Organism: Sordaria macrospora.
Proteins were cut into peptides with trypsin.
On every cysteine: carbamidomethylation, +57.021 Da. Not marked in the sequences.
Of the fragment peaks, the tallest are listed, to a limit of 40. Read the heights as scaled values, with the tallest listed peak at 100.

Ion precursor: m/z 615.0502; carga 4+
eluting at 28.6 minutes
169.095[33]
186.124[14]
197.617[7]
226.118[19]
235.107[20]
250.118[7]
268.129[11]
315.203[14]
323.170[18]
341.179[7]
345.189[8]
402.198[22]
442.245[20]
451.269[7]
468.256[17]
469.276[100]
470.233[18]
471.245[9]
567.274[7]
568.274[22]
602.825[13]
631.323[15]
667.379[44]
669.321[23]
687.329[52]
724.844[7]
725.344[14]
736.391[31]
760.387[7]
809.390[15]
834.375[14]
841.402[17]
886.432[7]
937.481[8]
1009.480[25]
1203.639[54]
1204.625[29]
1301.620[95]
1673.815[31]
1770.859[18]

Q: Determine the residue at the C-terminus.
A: K, that is, lysine.

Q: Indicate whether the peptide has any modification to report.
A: Yes, specifically phosphorylation on S18.

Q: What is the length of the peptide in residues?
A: The peptide is 25 residues long.

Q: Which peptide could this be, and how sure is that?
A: GKESPSTPGPAFPAGNKS[Phospho]PTPGPAK
Estimated probability: 98%
Competing matches: none

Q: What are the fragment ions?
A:
* 315.20 = y3
* 469.28 = y5
* 667.38 = y7
* 834.38 = y8
* 567.27 = y11++
* 1301.62 = y13
* 724.84 = y14++
* 1673.82 = y17
* 1770.86 = y18
* 186.12 = b2
* 402.20 = b4
* 687.33 = b7
* 841.40 = b9
* 1009.48 = b11
* 736.39 = y8-H3PO4
* 1203.64 = y13-H3PO4
* 169.10 = b2-NH3
* 568.27 = b6-H2O
* 669.32 = b7-H2O
* 226.12 = int(GPA)
* 323.17 = int(PGPA)
* 468.26 = int(PAGNK)

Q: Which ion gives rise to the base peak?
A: m/z 469.276 represents y5, namely the last 5 residues (PGPAK), charge 1+.

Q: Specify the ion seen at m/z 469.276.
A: At m/z 469.276: y5, corresponding to the last 5 residues (PGPAK), charge 1+.